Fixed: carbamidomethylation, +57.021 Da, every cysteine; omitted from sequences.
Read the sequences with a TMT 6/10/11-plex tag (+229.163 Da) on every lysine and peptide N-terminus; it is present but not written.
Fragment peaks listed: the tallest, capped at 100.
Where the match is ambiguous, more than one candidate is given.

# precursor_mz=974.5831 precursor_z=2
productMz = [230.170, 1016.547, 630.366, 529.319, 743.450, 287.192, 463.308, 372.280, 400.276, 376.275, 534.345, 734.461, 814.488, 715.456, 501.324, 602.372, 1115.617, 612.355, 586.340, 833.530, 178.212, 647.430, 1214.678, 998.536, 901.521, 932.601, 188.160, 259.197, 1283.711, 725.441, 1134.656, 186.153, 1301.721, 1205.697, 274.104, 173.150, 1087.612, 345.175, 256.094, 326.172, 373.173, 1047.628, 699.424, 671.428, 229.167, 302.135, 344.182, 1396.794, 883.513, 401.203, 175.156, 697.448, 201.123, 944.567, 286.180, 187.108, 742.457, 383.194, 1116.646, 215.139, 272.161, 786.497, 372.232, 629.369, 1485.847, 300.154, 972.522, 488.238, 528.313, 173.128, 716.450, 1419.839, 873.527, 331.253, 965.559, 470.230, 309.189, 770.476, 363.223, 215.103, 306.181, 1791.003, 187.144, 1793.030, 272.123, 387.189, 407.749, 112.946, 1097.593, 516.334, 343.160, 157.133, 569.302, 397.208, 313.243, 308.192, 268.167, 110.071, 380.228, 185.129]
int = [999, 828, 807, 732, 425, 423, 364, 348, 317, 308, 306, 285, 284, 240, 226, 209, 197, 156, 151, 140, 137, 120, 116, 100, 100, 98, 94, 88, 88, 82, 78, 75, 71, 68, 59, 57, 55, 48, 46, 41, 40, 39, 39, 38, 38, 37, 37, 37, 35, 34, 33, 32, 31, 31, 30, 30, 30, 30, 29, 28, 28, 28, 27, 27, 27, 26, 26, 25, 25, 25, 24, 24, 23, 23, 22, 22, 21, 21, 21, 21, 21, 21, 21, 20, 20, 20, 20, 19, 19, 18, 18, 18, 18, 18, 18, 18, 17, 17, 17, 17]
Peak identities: 376.28 [y1], 463.31 [y2], 534.35 [y3], 647.43 [y4], 734.46 [y5], 833.53 [y6], 932.60 [y7], 1047.63 [y8], 1134.66 [y9], 1205.70 [y10], 1419.84 [y12], 287.19 [b1], 400.28 [b2], 529.32 [b3], 630.37 [b4], 743.45 [b5], 814.49 [b6], 901.52 [b7], 1016.55 [b8], 1115.62 [b9], 1214.68 [b10], 1301.72 [b11], 1485.85 [b13], 516.33 [y3-18], 716.45 [y5-18], 1116.65 [y9-18], 612.36 [b4-18], 725.44 [b5-18], 883.51 [b7-18], 998.54 [b8-18], 1283.71 [b11-18], 1396.79 [b12-18], 259.20 [a1], 372.28 [a2], 501.32 [a3], 602.37 [a4], 715.46 [a5], 786.50 [a6], 873.53 [a7], 965.56 [precursor-18^2], 157.13 [int. IA-28], 173.13 [int. SL-28], 185.13 [int. IA], 187.11 [int. VS], 187.14 [int. TI-28], 201.12 [int. SL], 215.10 [int. DV], 215.14 [int. TI], 256.09 [int. ASD-18], 272.16 [int. IAS], 274.10 [int. ASD], 302.14 [int. SDV], 326.17 [int. LET-18], 344.18 [int. LET], 373.17 [int. ASDV], 387.19 [int. IASD], 401.20 [int. SDVV], 230.17 [whole tag]
ID: GLETIASDVVSLASK - probable, 90%
Modifications: only the fixed ones | Elemental formula: C80[13C]8H152N18[15N]2O28 | Monoisotopic mass: 1947.1294 Da | Precursor mass error: +11.4 ppm | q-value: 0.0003 | Protein: Dihydrolipoyllysine-residue acetyltransferase component of pyruvate dehydrogenase complex, mitochondrial (Dlat, Q8BMF4) | Residues: 528-542 | Taxon: Mus musculus | Precursor neutral mass: 1947.152 Da | Order taken from the database: none

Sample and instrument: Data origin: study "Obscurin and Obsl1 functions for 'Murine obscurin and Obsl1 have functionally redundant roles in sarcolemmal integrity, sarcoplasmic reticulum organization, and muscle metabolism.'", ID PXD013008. Organism of origin: Mus musculus. Recorded for this sample: run type: fraction series; material: tibialis anterior muscle. Digestion enzyme: trypsin. Instrument used: LTQ Orbitrap Elite. Fragmentation used: HCD.